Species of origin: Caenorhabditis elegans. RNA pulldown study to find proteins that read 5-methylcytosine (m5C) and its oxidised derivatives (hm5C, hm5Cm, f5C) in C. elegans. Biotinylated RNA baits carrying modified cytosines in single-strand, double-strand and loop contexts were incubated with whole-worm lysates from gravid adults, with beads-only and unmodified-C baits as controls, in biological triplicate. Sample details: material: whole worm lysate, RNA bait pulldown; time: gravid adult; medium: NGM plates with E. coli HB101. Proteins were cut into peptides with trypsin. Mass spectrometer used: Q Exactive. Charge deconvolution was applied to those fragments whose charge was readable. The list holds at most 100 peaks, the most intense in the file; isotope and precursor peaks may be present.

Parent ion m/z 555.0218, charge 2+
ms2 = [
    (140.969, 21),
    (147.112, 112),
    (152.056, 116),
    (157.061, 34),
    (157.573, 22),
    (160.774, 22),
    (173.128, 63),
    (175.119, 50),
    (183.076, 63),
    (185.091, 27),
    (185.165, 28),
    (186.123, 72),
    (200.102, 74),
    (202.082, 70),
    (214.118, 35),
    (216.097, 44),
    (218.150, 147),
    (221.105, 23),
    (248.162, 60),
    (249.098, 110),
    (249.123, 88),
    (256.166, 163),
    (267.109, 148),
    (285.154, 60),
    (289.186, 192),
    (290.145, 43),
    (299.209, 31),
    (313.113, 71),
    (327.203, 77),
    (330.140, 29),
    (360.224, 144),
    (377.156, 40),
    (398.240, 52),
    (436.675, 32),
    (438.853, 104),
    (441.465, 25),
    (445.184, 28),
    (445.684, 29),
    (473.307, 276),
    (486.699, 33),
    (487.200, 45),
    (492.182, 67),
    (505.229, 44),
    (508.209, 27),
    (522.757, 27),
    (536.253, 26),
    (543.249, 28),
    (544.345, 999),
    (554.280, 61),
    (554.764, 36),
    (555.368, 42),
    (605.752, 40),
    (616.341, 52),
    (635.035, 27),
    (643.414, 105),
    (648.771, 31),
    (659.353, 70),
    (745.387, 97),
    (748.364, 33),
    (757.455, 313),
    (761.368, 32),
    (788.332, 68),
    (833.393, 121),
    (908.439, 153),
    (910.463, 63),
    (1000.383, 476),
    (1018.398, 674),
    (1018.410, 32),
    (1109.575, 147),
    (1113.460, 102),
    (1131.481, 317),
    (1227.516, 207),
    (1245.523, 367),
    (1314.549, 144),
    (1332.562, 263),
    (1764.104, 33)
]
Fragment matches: nothing assigned
Peptide: not identified
Observed mass: 1108.029 Da